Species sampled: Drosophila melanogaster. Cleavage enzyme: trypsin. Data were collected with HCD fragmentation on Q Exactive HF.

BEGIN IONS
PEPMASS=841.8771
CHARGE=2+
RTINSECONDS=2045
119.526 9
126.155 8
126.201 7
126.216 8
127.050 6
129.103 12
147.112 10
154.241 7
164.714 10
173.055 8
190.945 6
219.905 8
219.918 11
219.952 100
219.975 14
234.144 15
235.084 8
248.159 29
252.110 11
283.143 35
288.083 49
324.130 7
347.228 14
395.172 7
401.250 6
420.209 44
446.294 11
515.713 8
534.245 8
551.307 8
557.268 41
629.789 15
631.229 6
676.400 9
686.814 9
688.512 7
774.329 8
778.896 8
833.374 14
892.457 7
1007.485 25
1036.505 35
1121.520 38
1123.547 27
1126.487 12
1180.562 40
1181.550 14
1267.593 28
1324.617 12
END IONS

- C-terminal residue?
  Residue: lysine (K).

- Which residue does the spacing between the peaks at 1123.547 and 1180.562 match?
  The gap comes to 57.015. The residue that fits is glycine (G), residue mass 57.021.

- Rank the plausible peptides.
  1. GDDAGSGSGSSETEVVTK 90%

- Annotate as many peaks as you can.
  129.103 y(1)-H2O, 147.112 y(1), 173.055 b(2), 248.159 y(2), 288.083 b(3), 347.228 y(3), 446.294 y(4), 892.457 y(8), 1036.505 y(10), 1123.547 y(11), 1180.562 y(12), 1267.593 y(13), 1324.617 y(14)

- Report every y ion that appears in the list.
  y1, y2, y3, y4, y8, y10, y11, y12, y13 and y14.

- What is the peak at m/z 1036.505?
  For m/z 1036.505, the assignment is y(10): the last 10 residues (GSSETEVVTK), charge 1+.